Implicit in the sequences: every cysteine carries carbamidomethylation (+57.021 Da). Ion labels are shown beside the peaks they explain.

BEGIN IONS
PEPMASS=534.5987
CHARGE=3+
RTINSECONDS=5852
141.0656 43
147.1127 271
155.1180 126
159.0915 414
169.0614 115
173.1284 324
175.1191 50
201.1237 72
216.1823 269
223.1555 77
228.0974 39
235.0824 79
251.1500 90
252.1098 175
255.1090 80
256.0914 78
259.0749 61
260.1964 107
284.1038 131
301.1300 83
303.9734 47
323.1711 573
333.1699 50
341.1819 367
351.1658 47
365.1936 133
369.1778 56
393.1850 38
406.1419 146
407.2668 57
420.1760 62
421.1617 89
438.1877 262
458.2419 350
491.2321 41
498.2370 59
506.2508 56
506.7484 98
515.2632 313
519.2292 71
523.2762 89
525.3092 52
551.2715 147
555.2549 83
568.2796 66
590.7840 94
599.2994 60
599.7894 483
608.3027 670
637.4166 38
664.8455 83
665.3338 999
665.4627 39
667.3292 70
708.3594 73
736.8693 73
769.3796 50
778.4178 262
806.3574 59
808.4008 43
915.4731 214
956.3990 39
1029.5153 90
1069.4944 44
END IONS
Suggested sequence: not identified
Measured neutral mass: 1600.774 Da

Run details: The sample originates from Bos taurus. Sample conditions: material: testes parenchyma. Protease: trypsin. Spectra were acquired by HCD fragmentation; the instrument was Q Exactive.